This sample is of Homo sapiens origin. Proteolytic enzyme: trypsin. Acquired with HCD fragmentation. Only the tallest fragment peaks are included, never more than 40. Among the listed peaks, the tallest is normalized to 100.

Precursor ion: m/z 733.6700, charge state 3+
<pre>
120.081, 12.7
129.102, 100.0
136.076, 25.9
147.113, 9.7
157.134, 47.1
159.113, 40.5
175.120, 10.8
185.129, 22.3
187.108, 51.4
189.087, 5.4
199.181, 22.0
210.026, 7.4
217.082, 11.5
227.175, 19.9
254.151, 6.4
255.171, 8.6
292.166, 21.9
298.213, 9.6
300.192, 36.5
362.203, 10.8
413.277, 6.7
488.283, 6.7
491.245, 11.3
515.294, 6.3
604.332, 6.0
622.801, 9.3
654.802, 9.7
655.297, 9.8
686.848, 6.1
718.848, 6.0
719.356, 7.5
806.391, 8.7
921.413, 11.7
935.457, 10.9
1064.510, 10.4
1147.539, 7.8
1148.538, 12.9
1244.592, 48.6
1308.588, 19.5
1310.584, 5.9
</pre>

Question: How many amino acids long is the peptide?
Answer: Residue count: 20.

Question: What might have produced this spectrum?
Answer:
1. ALSEMDEFKNLDSDIEGSAK - 0.90

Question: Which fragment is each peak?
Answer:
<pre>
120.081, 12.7 imm(F)
129.102, 100.0 y1-H2O
136.076, 25.9 ?
147.113, 9.7 y1
157.134, 47.1 a2
159.113, 40.5 ?
175.120, 10.8 ?
185.129, 22.3 b2
187.108, 51.4 ?
189.087, 5.4 ?
199.181, 22.0 ?
210.026, 7.4 ?
217.082, 11.5 ?
227.175, 19.9 ?
254.151, 6.4 b3-H2O
255.171, 8.6 ?
292.166, 21.9 ?
298.213, 9.6 ?
300.192, 36.5 ?
362.203, 10.8 y4
413.277, 6.7 ?
488.283, 6.7 ?
491.245, 11.3 y5
515.294, 6.3 ?
604.332, 6.0 y6
622.801, 9.3 ?
654.802, 9.7 ?
655.297, 9.8 ?
686.848, 6.1 ?
718.848, 6.0 ?
719.356, 7.5 y7
806.391, 8.7 y8
921.413, 11.7 y9
935.457, 10.9 ?
1064.510, 10.4 ?
1147.539, 7.8 ?
1148.538, 12.9 y11
1244.592, 48.6 ?
1308.588, 19.5 ?
1310.584, 5.9 ?
</pre>